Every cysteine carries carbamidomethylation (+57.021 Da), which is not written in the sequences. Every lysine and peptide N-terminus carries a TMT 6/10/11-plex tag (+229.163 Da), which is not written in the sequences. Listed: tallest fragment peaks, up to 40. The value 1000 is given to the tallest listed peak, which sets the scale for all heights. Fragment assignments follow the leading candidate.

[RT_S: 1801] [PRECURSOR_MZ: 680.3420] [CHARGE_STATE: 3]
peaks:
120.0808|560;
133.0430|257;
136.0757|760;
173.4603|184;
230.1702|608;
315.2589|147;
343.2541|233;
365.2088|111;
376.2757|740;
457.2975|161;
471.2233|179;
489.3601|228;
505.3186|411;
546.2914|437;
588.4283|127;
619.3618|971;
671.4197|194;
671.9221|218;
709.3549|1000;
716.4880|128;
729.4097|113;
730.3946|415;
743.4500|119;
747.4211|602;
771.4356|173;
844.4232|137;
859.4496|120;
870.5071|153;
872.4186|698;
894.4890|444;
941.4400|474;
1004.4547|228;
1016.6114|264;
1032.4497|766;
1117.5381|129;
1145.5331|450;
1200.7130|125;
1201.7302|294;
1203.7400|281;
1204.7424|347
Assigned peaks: y1 +K = 376.2757; y2 +E = 505.3186; y3 +N = 619.3618; y4 +Q = 747.4211; y5 +F = 894.4890; b3 +VGC = 546.2914; b4 +Y = 709.3549; b5 +Y = 872.4186; b6 +C = 1032.4497; b7 +L = 1145.5331; y4-H2O = 729.4097; y4-NH3 = 730.3946; y4-H2O++ = 365.2088; a5 = 844.4232; a6 = 1004.4547; a7 = 1117.5381; immonium F = 120.0808; immonium C(cam) = 133.0430; immonium Y = 136.0757; intact tag = 230.1702
Best match: VGCYYCLFQNEK
P(correct): 0.99
Modified residues: only the fixed ones | Theoretical neutral mass: 2038.0058 Da | Matched intensity: 70% | Bonds covered: 9 of 11 | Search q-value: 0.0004 | Protein match: Protein Njmu-R1 (C17orf75, Q9HAS0) | Position in protein: 122-133 | Species: Homo sapiens | Measured neutral mass: 2038.004 Da | Stretches of unproven order: V1-C3
Probable co-eluting peptide: INWQVLK [z=2] - b2 = 457.2975; y2 = 489.3601; y3 = 588.4283; y4 = 716.4880; b4 = 771.4356; b5 = 870.5071; y6 = 1016.6114

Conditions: Biological source: Homo sapiens. Enzyme: trypsin. Note that the data were acquired on Orbitrap Fusion with HCD fragmentation.